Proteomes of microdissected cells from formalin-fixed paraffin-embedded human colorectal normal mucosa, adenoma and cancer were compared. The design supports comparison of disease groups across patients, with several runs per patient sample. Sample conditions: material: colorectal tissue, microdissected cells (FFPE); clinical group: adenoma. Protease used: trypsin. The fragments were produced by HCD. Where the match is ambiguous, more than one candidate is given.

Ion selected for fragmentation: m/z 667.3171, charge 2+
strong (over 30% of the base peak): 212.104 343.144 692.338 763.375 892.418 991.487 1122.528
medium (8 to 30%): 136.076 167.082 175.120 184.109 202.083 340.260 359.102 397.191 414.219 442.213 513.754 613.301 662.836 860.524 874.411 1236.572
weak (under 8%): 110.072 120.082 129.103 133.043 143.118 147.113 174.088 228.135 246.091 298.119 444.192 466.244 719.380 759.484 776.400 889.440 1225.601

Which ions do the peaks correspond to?
- 175.120: y1
- 466.244: y3
- 692.338: y5
- 763.375: y6
- 892.418: y7
- 991.487: y8
- 1122.528: y9
- 1236.572: y10
- 212.104: b2
- 343.144: b3
- 442.213: b4
- 874.411: y7-H2O
- 184.109: a2
- 414.219: a4
- 246.091: internal NM
- 136.076: immonium Y

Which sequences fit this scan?
PNMVEAPEQYR
Reliability: 99%
Other possibilities: nothing close

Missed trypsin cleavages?
There are none.

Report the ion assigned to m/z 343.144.
The identity of the m/z 343.144 peak is b3: the first 3 residues (PNM), charge 1+.

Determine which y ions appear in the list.
y1, y3, y5, y6, y7, y8, y9 and y10.

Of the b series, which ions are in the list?
b2, b3 and b4.